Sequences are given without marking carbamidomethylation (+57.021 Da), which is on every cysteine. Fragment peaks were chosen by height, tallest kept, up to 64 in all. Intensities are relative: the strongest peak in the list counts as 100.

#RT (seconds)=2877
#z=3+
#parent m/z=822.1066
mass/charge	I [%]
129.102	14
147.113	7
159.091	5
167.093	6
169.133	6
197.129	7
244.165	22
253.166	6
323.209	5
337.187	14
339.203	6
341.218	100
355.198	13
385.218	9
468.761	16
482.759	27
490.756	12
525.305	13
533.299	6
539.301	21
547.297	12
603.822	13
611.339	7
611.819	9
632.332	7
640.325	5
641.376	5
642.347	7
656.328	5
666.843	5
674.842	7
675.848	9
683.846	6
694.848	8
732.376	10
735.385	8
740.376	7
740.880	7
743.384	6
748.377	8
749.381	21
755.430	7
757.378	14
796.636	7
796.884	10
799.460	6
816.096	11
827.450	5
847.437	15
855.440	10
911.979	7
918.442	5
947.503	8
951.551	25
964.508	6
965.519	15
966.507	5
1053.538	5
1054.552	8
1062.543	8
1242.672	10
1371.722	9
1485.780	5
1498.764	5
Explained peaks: none made
Top hit: not identified
Precursor neutral mass: 2463.298 Da

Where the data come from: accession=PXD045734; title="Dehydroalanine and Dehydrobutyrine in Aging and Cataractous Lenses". Derived from Homo sapiens. Experimental condition: material: lens fiber cells; extract: urea-insoluble fraction; lens region: cortex. Digestion was done with trypsin. MS/MS on Q Exactive, fragmentation by HCD.